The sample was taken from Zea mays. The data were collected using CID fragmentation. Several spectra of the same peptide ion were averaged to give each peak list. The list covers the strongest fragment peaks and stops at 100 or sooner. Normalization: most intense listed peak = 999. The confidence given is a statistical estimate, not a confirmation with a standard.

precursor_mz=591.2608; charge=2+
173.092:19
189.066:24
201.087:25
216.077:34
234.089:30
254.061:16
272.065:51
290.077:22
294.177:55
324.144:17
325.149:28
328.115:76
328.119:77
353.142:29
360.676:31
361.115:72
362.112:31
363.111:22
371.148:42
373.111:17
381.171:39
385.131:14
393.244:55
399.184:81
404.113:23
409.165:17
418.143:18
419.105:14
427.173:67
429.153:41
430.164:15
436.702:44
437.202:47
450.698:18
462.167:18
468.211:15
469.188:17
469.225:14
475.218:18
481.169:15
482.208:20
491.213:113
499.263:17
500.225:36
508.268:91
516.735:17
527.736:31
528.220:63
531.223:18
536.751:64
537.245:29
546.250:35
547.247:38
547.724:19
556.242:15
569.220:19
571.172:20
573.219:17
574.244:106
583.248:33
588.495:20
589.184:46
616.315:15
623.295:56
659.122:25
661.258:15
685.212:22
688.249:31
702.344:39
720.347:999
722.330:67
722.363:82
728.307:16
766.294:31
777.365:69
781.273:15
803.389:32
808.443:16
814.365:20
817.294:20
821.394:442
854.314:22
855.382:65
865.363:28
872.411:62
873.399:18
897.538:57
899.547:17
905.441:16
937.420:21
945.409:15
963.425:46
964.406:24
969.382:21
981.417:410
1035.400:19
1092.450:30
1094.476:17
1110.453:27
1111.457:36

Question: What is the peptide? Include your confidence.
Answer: AEC(cam)TPDDVFK (confidence 99%)

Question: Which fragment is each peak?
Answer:
- a2, 173.092
- b2, 201.087
- int(EC(cam)-H2O), 272.065
- int(EC(cam)), 290.077
- y2, 294.177
- int(PDD), 328.115
- y6²⁺, 360.676
- b3, 361.115
- b3 13C, 362.112
- y3, 393.244
- int(PDDV), 427.173
- int(TPDD), 429.153
- int(TPDD) 13C, 430.164
- b4, 462.167
- y8-H2O²⁺, 482.208
- y8²⁺, 491.213
- y4, 508.268
- int(PDDVF), 574.244
- y5, 623.295
- y6-H2O, 702.344
- y6, 720.347
- y7-H2O, 803.389
- y7, 821.394
- y8-H2O, 963.425
- y8-NH3, 964.406
- y8, 981.417
- b9, 1035.400
- y9-H2O, 1092.450
- y9, 1110.453
- y9 13C, 1111.457